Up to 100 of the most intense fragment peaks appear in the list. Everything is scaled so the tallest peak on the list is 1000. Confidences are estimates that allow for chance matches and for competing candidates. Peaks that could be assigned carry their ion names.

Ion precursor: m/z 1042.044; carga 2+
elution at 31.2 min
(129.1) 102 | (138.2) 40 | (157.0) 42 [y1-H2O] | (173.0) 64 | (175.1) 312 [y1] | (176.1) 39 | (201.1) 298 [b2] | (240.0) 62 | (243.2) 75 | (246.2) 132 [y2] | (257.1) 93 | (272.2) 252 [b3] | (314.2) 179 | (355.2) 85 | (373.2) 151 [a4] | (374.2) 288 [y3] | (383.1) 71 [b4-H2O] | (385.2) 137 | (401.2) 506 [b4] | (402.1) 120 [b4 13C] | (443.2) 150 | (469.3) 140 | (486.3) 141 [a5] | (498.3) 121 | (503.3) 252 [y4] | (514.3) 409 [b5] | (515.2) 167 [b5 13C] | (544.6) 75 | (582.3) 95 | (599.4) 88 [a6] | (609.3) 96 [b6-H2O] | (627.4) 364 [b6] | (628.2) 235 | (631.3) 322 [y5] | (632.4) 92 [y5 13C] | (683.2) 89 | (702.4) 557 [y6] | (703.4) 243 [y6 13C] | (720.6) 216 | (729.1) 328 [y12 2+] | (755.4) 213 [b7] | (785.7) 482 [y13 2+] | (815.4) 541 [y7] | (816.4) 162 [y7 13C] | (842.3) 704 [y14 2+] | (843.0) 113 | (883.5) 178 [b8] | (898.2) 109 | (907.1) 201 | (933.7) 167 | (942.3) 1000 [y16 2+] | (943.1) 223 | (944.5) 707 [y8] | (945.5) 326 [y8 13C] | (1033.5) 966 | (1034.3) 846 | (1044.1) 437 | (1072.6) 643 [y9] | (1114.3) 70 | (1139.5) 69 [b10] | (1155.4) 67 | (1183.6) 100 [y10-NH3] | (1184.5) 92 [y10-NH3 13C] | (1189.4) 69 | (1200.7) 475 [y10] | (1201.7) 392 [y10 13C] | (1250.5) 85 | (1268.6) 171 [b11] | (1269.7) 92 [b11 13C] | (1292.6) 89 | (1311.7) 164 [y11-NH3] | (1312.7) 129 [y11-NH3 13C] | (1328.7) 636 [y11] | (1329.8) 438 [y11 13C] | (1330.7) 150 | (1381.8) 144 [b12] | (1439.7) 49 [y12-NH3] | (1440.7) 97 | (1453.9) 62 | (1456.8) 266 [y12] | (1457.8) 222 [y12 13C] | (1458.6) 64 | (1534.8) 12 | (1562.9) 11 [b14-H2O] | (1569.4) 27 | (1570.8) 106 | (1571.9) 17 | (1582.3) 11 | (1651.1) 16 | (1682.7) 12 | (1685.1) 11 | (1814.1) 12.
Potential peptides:
1. AEAELLQQQKELAQEQAR (99%)
Mods: none; Formula: C87H147N27O32; Theoretical neutral mass: 2082.0705 Da; Share of listed intensity explained: 69%; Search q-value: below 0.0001; Source protein: Plectin (Plec, Q9QXS1); Measured neutral mass: 2082.073 Da; Order not fixed by the main ion series: A1-E2

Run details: Sample origin: Mus musculus. Nuclear extracts, anti-FLAG M2 magnetic bead IP, on-bead trypsin/LysC digestion, C18 StageTip desalting; nano-LC on 50 cm C18 column, 100 min gradient, Orbitrap Fusion with HCD fragmentation and ion trap MS2; label-free quantification. The sample: strain: TX1072 female embryonic stem cell line or derived clone; material: embryonic stem cell nuclear extract; extract: anti-FLAG immunoprecipitation, on-bead digest. Proteins were proteolysed with trypsin. Fragmentation was carried out by HCD, with Orbitrap Fusion as the instrument. The fragment scans are low resolution (about ±0.5 m/z).